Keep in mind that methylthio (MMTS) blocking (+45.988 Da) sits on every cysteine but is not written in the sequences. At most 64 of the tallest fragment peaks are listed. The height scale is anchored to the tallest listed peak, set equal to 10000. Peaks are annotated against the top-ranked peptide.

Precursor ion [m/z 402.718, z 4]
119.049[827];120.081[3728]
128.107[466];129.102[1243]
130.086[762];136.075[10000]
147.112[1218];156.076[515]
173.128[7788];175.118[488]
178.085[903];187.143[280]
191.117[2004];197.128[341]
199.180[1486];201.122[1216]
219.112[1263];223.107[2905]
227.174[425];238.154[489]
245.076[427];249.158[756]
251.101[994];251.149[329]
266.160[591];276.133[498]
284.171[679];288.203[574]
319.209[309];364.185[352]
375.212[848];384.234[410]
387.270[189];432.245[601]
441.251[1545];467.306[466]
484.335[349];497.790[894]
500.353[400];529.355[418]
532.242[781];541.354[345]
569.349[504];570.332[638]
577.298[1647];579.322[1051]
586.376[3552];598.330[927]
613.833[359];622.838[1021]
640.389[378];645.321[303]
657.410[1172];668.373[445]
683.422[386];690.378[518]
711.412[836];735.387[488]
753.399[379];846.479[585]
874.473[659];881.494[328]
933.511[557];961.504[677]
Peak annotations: {"y1": 147.112, "y2": 284.171, "y6": 668.373, "y8": 881.494, "y8(2+)": 441.251, "y9(2+)": 497.790, "y10(2+)": 579.322, "y11(2+)": 622.838, "b2": 201.122, "b3": 364.185, "y1-18": 129.102, "y1-17": 130.086, "y2-18": 266.160, "y8-18(2+)": 432.245, "y11-18(2+)": 613.833, "a2": 173.128, "int. YS-28": 223.107, "int. YS": 251.101, "int. LH": 251.149, "immonium Y": 136.075}
Candidate: SLYSYIGRPSSLHK (prob. 99%)
Elemental formula: C73H114N20O21
Share of listed intensity explained: 50%
Bonds covered: 8 of 13
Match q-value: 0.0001
Organism: Saccharomyces cerevisiae
Measured neutral mass: 1606.843 Da
Order not shown by the fragments: S1-L2, G7-R8, P9-L12

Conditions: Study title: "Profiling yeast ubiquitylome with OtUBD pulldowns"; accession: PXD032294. The sample was taken from Saccharomyces cerevisiae. Sample details: material: whole cell lysate, affinity pulldown eluate; medium: YPD; time: mid-exponential phase. Proteolysis was carried out with trypsin. Mass spectrometer used: Q Exactive.